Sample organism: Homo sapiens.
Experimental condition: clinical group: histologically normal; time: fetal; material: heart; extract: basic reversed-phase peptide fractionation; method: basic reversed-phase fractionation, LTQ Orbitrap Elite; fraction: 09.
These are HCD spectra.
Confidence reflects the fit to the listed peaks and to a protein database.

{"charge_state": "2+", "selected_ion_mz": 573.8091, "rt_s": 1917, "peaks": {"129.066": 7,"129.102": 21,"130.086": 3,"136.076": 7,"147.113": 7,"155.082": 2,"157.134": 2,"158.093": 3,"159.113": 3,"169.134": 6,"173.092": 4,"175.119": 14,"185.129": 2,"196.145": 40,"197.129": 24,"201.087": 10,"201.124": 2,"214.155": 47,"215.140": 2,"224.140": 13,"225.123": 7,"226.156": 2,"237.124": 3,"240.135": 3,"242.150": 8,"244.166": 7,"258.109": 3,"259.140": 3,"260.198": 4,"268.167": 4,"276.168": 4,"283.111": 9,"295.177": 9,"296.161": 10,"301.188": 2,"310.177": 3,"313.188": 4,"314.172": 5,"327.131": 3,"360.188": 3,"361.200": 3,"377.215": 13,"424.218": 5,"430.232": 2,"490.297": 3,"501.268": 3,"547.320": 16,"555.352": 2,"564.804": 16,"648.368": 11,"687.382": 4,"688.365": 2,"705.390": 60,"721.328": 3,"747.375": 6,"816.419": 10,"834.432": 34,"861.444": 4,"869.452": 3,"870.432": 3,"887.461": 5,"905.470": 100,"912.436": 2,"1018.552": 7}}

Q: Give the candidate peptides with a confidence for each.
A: {"QIAEGTGITTR": "99%"}

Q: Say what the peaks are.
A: {"175.12": "y1", "276.17": "y2", "377.22": "y3", "490.30": "y4", "547.32": "y5", "648.37": "y6", "705.39": "y7", "834.43": "y8", "905.47": "y9", "1018.55": "y10", "242.15": "b2", "313.19": "b3", "158.09": "y1-NH3", "259.14": "y2-NH3", "360.19": "y3-NH3", "687.38": "y7-H2O", "688.37": "y7-NH3", "816.42": "y8-H2O", "887.46": "y9-H2O", "501.27": "y10-NH3++", "224.14": "b2-H2O", "225.12": "b2-NH3", "295.18": "b3-H2O", "296.16": "b3-NH3", "424.22": "b4-H2O", "214.16": "a2", "564.80": "precursor-H2O++", "157.13": "int IA-CO", "173.09": "int AE-CO", "185.13": "int IA", "197.13": "int IT-H2O", "201.09": "int AE", "215.14": "int IT", "258.11": "int AEG", "314.17": "int IAE"}

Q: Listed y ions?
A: y1, y2, y3, y4, y5, y6, y7, y8, y9 and y10.

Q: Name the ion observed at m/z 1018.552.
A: The identity of the m/z 1018.552 peak is y10: the last 10 residues (IAEGTGITTR), charge 1+.